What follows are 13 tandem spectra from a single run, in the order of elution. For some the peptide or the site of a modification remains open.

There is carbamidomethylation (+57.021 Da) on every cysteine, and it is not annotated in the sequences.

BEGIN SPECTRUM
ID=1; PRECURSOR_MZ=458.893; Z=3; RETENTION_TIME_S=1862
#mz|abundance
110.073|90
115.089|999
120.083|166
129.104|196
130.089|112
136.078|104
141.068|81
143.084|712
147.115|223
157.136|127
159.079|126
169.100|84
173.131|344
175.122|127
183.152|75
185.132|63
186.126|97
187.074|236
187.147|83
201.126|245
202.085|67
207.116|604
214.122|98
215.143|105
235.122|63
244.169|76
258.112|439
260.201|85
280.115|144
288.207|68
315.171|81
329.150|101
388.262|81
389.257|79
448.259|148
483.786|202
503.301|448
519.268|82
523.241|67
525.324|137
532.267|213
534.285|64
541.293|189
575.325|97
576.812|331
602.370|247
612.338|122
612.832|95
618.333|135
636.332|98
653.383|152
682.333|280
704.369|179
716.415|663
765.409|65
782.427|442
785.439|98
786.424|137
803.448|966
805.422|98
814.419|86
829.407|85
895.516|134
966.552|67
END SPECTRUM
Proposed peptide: CFIEGEHVQQK - 0.55
Assigned peaks: 147.115 (y1) | 534.285 (y9²⁺) | 130.089 (y1-NH3) | 280.115 (a2) | 110.073 (imm H) | 120.083 (imm F)

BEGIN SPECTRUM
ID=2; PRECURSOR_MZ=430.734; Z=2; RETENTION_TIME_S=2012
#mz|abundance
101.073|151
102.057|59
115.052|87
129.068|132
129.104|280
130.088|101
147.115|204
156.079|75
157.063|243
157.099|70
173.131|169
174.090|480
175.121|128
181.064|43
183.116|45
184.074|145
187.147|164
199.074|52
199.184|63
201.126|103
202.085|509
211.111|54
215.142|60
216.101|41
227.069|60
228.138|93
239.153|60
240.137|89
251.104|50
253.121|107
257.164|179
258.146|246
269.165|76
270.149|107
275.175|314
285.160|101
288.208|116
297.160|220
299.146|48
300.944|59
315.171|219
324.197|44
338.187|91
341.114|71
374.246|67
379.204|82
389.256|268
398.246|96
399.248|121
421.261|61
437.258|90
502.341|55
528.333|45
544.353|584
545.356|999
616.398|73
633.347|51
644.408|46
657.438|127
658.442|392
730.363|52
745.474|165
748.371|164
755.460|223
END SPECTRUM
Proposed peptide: EDNITLR - 0.90
Mods: none | Molecular formula: C35H61N11O14 | Calculated monoisotopic mass: 859.4399 Da | Taxon: Brochothrix thermosphacta
Assigned peaks: 175.121 (y1) | 288.208 (y2) | 389.256 (y3) | 502.341 (y4) | 227.069 (b2-H2O) | 341.114 (b3-H2O) | 102.057 (a1)

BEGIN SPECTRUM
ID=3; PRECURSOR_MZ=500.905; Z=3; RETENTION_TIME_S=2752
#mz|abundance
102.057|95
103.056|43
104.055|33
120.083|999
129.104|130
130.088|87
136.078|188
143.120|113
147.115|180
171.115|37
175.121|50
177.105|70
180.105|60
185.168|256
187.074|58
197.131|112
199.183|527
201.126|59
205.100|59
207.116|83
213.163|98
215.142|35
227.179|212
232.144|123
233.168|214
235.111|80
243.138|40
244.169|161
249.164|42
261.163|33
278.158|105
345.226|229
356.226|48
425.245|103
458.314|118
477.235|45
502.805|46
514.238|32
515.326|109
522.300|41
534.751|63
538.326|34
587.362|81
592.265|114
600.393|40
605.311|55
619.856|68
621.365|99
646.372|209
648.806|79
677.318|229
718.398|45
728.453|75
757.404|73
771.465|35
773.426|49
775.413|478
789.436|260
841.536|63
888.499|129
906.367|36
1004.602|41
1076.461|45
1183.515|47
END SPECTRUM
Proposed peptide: FGIDDFNREEMK - 0.99
Mods: none | Molecular formula: C65H97N17O22S | Calculated monoisotopic mass: 1499.6715 Da
Assigned peaks: 147.115 (y1) | 278.158 (y2) | 477.235 (y7²⁺) | 534.751 (y8²⁺) | 1183.515 (y9) | 592.265 (y9²⁺) | 648.806 (y10²⁺) | 677.318 (y11²⁺) | 205.100 (b2) | 129.104 (y1-H2O) | 130.088 (y1-NH3) | 177.105 (a2) | 102.057 (imm E) | 104.055 (imm M) | 120.083 (imm F)

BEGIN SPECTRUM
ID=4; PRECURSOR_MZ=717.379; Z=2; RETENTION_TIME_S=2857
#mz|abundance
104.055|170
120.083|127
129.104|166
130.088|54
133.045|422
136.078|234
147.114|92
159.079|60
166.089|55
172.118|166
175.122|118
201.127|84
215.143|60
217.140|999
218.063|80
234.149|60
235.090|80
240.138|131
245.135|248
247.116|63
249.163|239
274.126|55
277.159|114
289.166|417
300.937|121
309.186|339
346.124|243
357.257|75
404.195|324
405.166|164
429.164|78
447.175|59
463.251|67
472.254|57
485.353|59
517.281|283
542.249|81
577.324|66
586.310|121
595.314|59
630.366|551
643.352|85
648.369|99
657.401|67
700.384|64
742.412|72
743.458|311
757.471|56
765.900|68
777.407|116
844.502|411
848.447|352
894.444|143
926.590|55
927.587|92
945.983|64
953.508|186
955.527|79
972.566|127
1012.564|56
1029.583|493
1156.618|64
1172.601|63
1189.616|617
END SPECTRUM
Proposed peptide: MICGQTILIDGGR - 0.99
Mods: only the fixed ones | Molecular formula: C59H104N18O19S2 | Calculated monoisotopic mass: 1432.7167 Da
Assigned peaks: 175.122 (y1) | 289.166 (y3) | 404.195 (y4) | 517.281 (y5) | 630.366 (y6) | 743.458 (y7) | 844.502 (y8) | 972.566 (y9) | 1029.583 (y10) | 1189.616 (y11) | 595.314 (y11²⁺) | 245.135 (b2) | 405.166 (b3) | 955.527 (y9-NH3) | 1172.601 (y11-NH3) | 586.310 (y11-H2O²⁺) | 217.140 (a2) | 215.143 (int TI) | 218.063 (int CG) | 274.126 (int IC) | 346.124 (int CGQ) | 447.175 (int CGQT) | 104.055 (imm M) | 133.045 (imm C(cam))

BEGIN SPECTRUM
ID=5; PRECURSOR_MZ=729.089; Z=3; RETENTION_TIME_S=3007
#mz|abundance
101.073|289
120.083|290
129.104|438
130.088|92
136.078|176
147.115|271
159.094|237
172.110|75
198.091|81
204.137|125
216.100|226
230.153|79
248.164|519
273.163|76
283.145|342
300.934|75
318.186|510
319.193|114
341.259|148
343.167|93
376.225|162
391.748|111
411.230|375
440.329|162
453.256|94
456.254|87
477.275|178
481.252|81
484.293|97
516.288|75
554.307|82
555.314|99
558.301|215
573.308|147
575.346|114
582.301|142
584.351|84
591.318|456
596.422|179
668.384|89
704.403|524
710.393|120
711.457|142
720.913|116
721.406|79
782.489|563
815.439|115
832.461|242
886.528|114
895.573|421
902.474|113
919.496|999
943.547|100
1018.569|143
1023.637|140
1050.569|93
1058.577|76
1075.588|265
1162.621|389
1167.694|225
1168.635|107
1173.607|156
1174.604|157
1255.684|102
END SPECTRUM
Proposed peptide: KLVVGVDALQSGVSQLNTGATK - 0.99
Mods: none | Molecular formula: C94H165N27O32 | Calculated monoisotopic mass: 2184.2114 Da
Assigned peaks: 147.115 (y1) | 248.164 (y2) | 376.225 (y4) | 477.275 (y5) | 591.318 (y6) | 704.403 (y7) | 832.461 (y8) | 919.496 (y9) | 1018.569 (y10) | 1075.588 (y11) | 1162.621 (y12) | 341.259 (b3) | 440.329 (b4) | 596.422 (b6) | 782.489 (b8) | 391.748 (b8²⁺) | 895.573 (b9) | 1023.637 (b10) | 1167.694 (b12) | 584.351 (b12²⁺) | 129.104 (y1-H2O) | 130.088 (y1-NH3) | 230.153 (y2-H2O) | 573.308 (y6-H2O) | 815.439 (y8-NH3) | 902.474 (y9-NH3) | 575.346 (b12-H2O²⁺) | 198.091 (int QS-H2O) | 216.100 (int QS) | 343.167 (int GVDA) | 101.073 (imm Q)

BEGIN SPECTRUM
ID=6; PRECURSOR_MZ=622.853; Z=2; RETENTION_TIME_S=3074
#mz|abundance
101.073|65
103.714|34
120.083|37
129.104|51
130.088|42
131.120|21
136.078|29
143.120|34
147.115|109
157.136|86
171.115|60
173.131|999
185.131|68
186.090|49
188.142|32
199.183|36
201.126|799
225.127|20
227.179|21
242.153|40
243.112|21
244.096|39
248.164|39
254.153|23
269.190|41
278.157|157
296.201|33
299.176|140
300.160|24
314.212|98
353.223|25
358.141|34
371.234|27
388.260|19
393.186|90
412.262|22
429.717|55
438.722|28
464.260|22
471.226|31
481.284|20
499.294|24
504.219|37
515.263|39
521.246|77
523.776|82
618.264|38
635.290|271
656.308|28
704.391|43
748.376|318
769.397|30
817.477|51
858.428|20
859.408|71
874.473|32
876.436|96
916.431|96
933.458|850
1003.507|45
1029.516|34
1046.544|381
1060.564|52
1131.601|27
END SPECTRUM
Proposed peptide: LADQLDDLITK - 0.90
Mods: none | Molecular formula: C54H93N13O20 | Calculated monoisotopic mass: 1243.6660 Da | Taxon: Brochothrix thermosphacta
Assigned peaks: 147.115 (y1) | 248.164 (y2) | 704.391 (y6) | 817.477 (y7) | 1060.564 (y9) | 1131.601 (y10) | 185.131 (b2) | 300.160 (b3) | 129.104 (y1-H2O) | 130.088 (y1-NH3) | 157.136 (a2) | 101.073 (imm Q)
Likely interfering peptide: SLLGQLNQDMK, 2+, precursor 623.83. Ions: 201.126 (b2) | 278.157 (y2) | 314.212 (b3) | 371.234 (b4) | 393.186 (y3) | 499.294 (b5) | 521.246 (y4) | 635.290 (y5) | 748.376 (y6) | 876.436 (y7) | 933.458 (y8) | 1046.544 (y9)

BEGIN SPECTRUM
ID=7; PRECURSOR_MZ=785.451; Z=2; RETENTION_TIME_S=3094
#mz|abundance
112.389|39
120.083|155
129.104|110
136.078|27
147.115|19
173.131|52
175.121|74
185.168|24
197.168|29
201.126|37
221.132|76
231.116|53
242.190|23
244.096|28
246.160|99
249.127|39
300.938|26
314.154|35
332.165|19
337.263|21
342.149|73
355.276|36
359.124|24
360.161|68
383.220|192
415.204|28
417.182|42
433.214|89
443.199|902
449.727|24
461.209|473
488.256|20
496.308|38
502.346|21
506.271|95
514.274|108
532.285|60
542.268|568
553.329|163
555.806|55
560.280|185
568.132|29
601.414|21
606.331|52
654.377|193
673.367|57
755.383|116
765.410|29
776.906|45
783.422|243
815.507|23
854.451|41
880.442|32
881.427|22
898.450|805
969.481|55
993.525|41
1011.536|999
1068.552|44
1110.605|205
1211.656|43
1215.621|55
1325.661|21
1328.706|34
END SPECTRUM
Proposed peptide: KLIFVDVPGYGYAK - 0.90
Mods: none | Molecular formula: C77H116N16O19 | Calculated monoisotopic mass: 1568.8603 Da | Taxon: Brochothrix thermosphacta
Assigned peaks: 147.115 (y1) | 755.383 (y7) | 854.451 (y8) | 969.481 (y9) | 1068.552 (y10) | 1215.621 (y11) | 1328.706 (y12) | 242.190 (b2) | 355.276 (b3) | 502.346 (b4) | 601.414 (b5) | 815.507 (b7) | 129.104 (y1-H2O) | 201.126 (y2-NH3) | 337.263 (b3-H2O) | 120.083 (imm F) | 136.078 (imm Y)

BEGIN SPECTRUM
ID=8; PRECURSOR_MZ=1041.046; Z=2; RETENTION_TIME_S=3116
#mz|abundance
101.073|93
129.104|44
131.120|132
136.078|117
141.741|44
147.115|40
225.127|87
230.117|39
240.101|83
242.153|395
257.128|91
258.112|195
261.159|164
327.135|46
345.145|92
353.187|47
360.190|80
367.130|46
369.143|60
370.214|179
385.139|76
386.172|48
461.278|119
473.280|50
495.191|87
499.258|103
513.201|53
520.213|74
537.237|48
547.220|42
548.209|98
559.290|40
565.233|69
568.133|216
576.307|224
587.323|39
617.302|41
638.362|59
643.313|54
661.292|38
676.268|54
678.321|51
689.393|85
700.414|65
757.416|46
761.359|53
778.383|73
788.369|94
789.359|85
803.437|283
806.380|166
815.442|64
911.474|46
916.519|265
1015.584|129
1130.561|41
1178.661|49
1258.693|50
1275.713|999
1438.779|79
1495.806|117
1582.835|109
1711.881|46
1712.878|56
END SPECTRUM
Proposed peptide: LQQESGYPYVINIDTVNK - 0.99
Mods: none | Molecular formula: C93H145N23O31 | Calculated monoisotopic mass: 2080.0477 Da
Assigned peaks: 147.115 (y1) | 261.159 (y2) | 461.278 (y4) | 576.307 (y5) | 689.393 (y6) | 803.437 (y7) | 916.519 (y8) | 1015.584 (y9) | 1178.661 (y10) | 1275.713 (y11) | 638.362 (y11²⁺) | 1438.779 (y12) | 1495.806 (y13) | 1582.835 (y14) | 1711.881 (y15) | 242.153 (b2) | 370.214 (b3) | 499.258 (b4) | 643.313 (b6) | 806.380 (b7) | 129.104 (y1-H2O) | 1258.693 (y11-NH3) | 911.474 (y16-H2O²⁺) | 225.127 (b2-NH3) | 353.187 (b3-NH3) | 788.369 (b7-H2O) | 789.359 (b7-NH3) | 778.383 (a7) | 230.117 (int QE-CO) | 240.101 (int QE-H2O) | 257.128 (int QQ) | 258.112 (int QE) | 327.135 (int QES-H2O) | 345.145 (int QES) | 386.172 (int QQE) | 473.280 (int PYVI) | 587.323 (int PYVIN) | 700.414 (int PYVINI) | 101.073 (imm Q) | 136.078 (imm Y) | 1712.878 (y15 M+1)

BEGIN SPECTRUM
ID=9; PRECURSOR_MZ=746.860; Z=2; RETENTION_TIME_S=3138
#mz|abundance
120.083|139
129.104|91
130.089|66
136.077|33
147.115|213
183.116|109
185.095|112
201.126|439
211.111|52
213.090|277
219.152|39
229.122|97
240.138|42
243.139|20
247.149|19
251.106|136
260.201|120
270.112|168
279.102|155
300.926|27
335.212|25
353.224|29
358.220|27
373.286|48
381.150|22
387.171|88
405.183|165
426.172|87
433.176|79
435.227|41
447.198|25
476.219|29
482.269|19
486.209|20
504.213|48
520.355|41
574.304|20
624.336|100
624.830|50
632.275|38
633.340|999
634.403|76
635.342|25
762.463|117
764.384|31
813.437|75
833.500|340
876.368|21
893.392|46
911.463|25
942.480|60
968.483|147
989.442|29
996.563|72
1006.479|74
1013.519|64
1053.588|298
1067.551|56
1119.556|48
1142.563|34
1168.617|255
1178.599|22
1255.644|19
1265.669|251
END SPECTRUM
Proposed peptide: DYFVGFETVSSNK - 0.99
Mods: none | Molecular formula: C68H97N15O23 | Calculated monoisotopic mass: 1491.6882 Da
Assigned peaks: 147.115 (y1) | 435.227 (y4) | 635.342 (y6) | 764.384 (y7) | 911.463 (y8) | 968.483 (y9) | 1067.551 (y10) | 279.102 (b2) | 426.172 (b3) | 129.104 (y1-H2O) | 130.089 (y1-NH3) | 251.106 (a2) | 120.083 (imm F) | 136.077 (imm Y)

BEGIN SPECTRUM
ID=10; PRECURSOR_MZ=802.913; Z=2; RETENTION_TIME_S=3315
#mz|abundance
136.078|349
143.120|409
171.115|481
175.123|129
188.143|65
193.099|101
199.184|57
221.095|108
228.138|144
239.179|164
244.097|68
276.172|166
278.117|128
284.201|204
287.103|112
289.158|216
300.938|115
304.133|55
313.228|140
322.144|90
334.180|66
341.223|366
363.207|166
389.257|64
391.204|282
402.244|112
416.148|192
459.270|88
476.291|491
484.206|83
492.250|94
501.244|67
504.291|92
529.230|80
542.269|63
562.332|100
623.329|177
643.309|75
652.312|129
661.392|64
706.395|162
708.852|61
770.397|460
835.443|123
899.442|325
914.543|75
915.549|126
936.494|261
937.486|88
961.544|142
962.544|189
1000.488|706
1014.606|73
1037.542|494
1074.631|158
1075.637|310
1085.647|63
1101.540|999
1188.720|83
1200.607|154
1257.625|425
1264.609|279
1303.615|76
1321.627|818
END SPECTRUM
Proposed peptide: GLIGYTTEFM(ox)SLTR - 0.99
Mods: oxidation on M10 | Molecular formula: C71H113N17O23S | Calculated monoisotopic mass: 1603.7916 Da | Taxon: Brochothrix thermosphacta
Assigned peaks: 175.123 (y1) | 276.172 (y2) | 389.257 (y3) | 476.291 (y4) | 623.329 (y5) | 770.397 (y6) | 899.442 (y7) | 1000.488 (y8) | 1101.540 (y9) | 1264.609 (y10) | 1321.627 (y11) | 171.115 (b2) | 284.201 (b3) | 341.223 (b4) | 504.291 (b5) | 706.395 (b7) | 835.443 (y7-CH4SO) | 936.494 (y8-CH4SO) | 1037.542 (y9-CH4SO) | 542.269 (y9-H2O²⁺) | 1200.607 (y10-CH4SO) | 1257.625 (y11-CH4SO) | 1303.615 (y11-H2O) | 652.312 (y11-H2O²⁺) | 708.852 (y12-H2O²⁺) | 143.120 (a2) | 313.228 (a4) | 193.099 (int GY-CO) | 221.095 (int GY) | 304.133 (int GYT-H2O) | 322.144 (int GYT) | 334.180 (int IGY) | 136.078 (imm Y)

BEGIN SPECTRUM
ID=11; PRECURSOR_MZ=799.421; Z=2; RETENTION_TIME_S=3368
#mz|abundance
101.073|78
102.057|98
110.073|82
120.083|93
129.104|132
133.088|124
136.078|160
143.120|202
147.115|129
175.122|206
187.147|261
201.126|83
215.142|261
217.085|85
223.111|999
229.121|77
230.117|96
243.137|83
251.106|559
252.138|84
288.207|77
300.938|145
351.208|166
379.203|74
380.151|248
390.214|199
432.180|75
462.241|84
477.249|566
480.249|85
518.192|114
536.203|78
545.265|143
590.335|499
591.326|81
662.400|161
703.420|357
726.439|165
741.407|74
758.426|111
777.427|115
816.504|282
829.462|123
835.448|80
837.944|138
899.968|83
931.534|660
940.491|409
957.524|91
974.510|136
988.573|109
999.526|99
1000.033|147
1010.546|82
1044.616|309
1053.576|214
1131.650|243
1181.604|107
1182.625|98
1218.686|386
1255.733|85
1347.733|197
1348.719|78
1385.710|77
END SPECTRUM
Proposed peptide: SYESSIDLLLSSQR - 0.99
Mods: none | Molecular formula: C68H112N18O26 | Calculated monoisotopic mass: 1596.7995 Da | Taxon: Brochothrix thermosphacta
Assigned peaks: 175.122 (y1) | 390.214 (y3) | 477.249 (y4) | 590.335 (y5) | 703.420 (y6) | 816.504 (y7) | 931.534 (y8) | 1044.616 (y9) | 1131.650 (y10) | 1218.686 (y11) | 1347.733 (y12) | 251.106 (b2) | 380.151 (b3) | 536.203 (b5-H2O) | 223.111 (a2) | 201.126 (int SI) | 217.085 (int ES) | 229.121 (int ID) | 101.073 (imm Q) | 102.057 (imm E) | 136.078 (imm Y)

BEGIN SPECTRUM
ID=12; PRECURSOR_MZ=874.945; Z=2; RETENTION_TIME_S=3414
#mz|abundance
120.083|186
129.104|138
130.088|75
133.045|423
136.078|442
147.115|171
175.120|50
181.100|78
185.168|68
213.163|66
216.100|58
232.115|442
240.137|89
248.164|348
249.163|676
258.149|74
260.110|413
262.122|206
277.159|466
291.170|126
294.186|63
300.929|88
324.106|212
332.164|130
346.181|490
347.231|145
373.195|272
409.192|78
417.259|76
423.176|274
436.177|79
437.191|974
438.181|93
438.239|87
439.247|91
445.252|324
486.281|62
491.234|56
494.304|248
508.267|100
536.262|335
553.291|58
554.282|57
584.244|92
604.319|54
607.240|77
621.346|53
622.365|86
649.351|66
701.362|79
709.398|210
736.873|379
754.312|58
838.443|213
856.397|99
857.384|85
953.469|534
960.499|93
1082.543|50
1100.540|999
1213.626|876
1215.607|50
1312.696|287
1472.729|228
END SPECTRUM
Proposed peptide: IYCVLFDESQFVTK - 0.99
Mods: only the fixed ones | Molecular formula: C81H121N17O24S | Calculated monoisotopic mass: 1747.8491 Da | Taxon: Brochothrix thermosphacta
Assigned peaks: 147.115 (y1) | 248.164 (y2) | 347.231 (y3) | 494.304 (y4) | 622.365 (y5) | 709.398 (y6) | 838.443 (y7) | 953.469 (y8) | 1100.540 (y9) | 1213.626 (y10) | 1312.696 (y11) | 1472.729 (y12) | 736.873 (y12²⁺) | 277.159 (b2) | 437.191 (b3) | 536.262 (b4) | 649.351 (b5) | 129.104 (y1-H2O) | 130.088 (y1-NH3) | 249.163 (a2) | 409.192 (a3) | 508.267 (a4) | 185.168 (int VL-CO) | 213.163 (int VL) | 216.100 (int SQ) | 232.115 (int CV-CO) | 260.110 (int CV) | 324.106 (int YC) | 373.195 (int CVL) | 423.176 (int YCV) | 120.083 (imm F) | 133.045 (imm C(cam)) | 136.078 (imm Y)

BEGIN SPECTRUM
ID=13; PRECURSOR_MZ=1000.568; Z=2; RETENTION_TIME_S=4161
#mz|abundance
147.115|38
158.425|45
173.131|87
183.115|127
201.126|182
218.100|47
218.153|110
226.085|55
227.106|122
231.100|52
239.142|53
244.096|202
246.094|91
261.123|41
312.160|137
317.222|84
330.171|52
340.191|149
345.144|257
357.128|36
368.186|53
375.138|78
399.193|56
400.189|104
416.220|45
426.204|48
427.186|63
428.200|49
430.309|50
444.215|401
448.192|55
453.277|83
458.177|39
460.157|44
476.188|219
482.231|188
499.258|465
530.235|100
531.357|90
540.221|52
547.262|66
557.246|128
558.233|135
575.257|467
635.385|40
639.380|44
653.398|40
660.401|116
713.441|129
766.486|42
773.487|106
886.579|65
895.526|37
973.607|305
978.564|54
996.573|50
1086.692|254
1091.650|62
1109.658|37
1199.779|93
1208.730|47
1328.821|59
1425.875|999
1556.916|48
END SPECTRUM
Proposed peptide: VTENMPEIISLIETLVAK - 0.99
Mods: none | Molecular formula: C89H154N20O29S | Calculated monoisotopic mass: 1999.0911 Da | Taxon: Brochothrix thermosphacta
Assigned peaks: 147.115 (y1) | 218.153 (y2) | 317.222 (y3) | 430.309 (y4) | 531.357 (y5) | 660.401 (y6) | 773.487 (y7) | 886.579 (y8) | 973.607 (y9) | 1086.692 (y10) | 1199.779 (y11) | 1328.821 (y12) | 1425.875 (y13) | 713.441 (y13²⁺) | 1556.916 (y14) | 201.126 (b2) | 330.171 (b3) | 444.215 (b4) | 575.257 (b5) | 183.115 (b2-H2O) | 312.160 (b3-H2O) | 426.204 (b4-H2O) | 427.186 (b4-NH3) | 557.246 (b5-H2O) | 558.233 (b5-NH3) | 173.131 (a2) | 416.220 (a4) | 547.262 (a5) | 218.100 (int NM-CO) | 226.085 (int EN-H2O) | 227.106 (int PE) | 231.100 (int TE) | 244.096 (int EN) | 246.094 (int NM) | 340.191 (int PEI) | 345.144 (int TEN) | 357.128 (int ENM-H2O) | 375.138 (int ENM) | 453.277 (int PEII) | 476.188 (int TENM) | 653.398 (int PEIISL)

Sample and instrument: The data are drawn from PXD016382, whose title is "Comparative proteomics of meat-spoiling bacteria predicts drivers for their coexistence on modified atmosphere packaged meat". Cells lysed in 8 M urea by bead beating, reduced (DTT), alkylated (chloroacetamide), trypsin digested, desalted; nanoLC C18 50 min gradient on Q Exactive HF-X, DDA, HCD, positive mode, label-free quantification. The sample: material: bacterial cells; medium: meat simulation medium; time: exponential growth phase. Digestion enzyme: trypsin. The instrument in this experiment was Q Exactive HF-X; ions were fragmented by HCD.